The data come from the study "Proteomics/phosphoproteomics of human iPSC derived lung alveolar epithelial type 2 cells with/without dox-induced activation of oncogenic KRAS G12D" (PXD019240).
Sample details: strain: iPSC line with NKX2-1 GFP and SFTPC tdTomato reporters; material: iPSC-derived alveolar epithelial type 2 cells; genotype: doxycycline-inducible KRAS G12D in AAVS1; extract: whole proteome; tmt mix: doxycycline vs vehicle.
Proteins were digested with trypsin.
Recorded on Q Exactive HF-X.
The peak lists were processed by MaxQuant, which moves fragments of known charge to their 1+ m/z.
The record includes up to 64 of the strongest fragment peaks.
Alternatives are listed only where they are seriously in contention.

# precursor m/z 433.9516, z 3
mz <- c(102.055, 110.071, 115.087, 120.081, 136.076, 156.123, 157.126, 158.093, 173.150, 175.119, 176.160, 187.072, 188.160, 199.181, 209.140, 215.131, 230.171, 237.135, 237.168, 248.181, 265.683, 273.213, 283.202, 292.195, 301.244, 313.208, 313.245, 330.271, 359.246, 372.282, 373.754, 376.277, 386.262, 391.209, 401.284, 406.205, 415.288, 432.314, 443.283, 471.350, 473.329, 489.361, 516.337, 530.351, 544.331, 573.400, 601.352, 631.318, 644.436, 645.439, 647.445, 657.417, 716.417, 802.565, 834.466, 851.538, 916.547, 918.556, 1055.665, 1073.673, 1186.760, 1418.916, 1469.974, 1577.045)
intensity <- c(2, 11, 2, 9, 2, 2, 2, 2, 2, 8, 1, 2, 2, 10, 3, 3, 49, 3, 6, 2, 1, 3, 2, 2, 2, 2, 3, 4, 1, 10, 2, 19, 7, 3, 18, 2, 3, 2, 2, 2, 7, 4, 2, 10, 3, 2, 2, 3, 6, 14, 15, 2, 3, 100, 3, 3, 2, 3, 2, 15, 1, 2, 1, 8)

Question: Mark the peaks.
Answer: 376.277 y1, 473.329 y2, 237.168 y2(2+), 530.351 y3, 716.417 y5, 1073.673 y6, 1186.760 y7, 1055.665 y6-18, 199.181 a2, 102.055 imm E, 230.171 whole tag

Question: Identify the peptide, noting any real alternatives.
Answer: LLK(tmt)GEGPK(tmt)
Probability correct: 0.99

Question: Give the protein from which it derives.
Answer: Cellular retinoic acid-binding protein 2 (CRABP2, P29373), residues 100 to 107.

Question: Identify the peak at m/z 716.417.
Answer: Assignment for m/z 716.417: y5, i.e. the last 5 residues (GEGPK), charge 1+.

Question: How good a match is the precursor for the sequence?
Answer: Theory gives m/z 433.9515; the error is then +0.2 ppm.